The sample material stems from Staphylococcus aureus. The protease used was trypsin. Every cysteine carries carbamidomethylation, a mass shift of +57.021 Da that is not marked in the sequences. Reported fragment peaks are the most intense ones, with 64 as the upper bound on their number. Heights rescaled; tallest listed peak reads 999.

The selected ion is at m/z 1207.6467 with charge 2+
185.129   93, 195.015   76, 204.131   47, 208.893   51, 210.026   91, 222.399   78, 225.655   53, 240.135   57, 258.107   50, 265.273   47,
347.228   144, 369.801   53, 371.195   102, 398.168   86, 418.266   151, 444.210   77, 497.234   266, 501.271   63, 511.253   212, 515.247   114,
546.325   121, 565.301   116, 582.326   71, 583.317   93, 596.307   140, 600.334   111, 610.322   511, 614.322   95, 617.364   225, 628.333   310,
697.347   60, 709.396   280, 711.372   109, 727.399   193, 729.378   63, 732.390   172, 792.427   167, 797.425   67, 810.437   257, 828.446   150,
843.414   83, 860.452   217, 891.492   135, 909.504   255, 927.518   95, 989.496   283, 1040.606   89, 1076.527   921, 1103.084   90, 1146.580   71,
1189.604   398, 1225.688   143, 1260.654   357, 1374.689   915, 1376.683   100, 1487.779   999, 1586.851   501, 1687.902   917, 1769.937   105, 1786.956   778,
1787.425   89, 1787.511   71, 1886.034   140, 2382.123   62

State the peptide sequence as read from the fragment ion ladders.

The precursor, m/z 1207.6467 with charge state 2+, has neutral mass 2413.279 Da.

y series read C-terminus first; origin at water plus a proton (19.018):
y 347.228: +328.210 = an unresolved gap
y 418.266: +71.038 = A
y 546.325: +128.059 = Q
y 617.364: +71.039 = A
y 732.390: +115.026 = D
y 860.452: +128.062 = Q
y 989.496: +129.044 = E
y 1076.527: +87.031 = S
y 1189.604: +113.077 = L/I
y 1260.654: +71.050 = A
y 1374.689: +114.035 = N
y 1487.779: +113.090 = L/I
y 1586.851: +99.072 = V
y 1687.902: +101.051 = T
y 1786.956: +99.054 = V
y 1886.034: +99.078 = V
Final y -> MH+: 528.25 = an unresolved gap

Here is the b series, read from the N-terminus and starting from a proton (1.007):
b2 185.129: +184.122 = a gap that may be A + L/I (this step gives no order)
b 371.195: +186.066 = a gap that may be W, or A + D, or E + G (this step gives no order)
b 628.333: +257.138 = a gap that may be E + K, or R + T (this step gives no order)
b 727.399: +99.066 = V
b 828.446: +101.047 = T
b 927.518: +99.072 = V
b 1040.606: +113.088 = L/I
b 1225.688: +185.082 = a gap that may be A + N, or G + Q (this step gives no order)

The complement of y 1886.034 lies 158.06 from b 371.195: a gap that may be A + S, or G + T (this step gives no order)

Result: (184.122 Da)(186.066 Da)(158.06 Da)VVTVLNALSEQDAQA(328.210 Da), incomplete where a mass is shown. Any L could be I.

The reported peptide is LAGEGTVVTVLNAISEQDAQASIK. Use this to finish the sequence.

LA accounts for the 184.122 gap (calc. 184.121).
GE accounts for the 186.066 gap (calc. 186.064).
GT accounts for the 158.06 gap (calc. 158.069).
SIK accounts for the 328.210 gap (calc. 328.211).
Its calculated mass is 2413.270 Da, and the precursor gives 2413.279.

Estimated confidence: 99%
Marked peaks: 347.23: y3, 418.27: y4, 546.33: y5, 617.36: y6, 732.39: y7, 860.45: y8, 989.50: y9, 1076.53: y10, 1189.60: y11, 1260.65: y12, 1374.69: y13, 1487.78: y14, 1586.85: y15, 1687.90: y16, 1786.96: y17, 1886.03: y18, 185.13: b2, 371.20: b4, 628.33: b7, 727.40: b8, 828.45: b9, 927.52: b10, 1040.61: b11, 1225.69: b13, 600.33: y6-NH3, 843.41: y8-NH3, 1769.94: y17-NH3, 511.25: b6-H2O, 610.32: b7-H2O, 709.40: b8-H2O, 810.44: b9-H2O, 909.50: b10-H2O, 258.11: internal EQ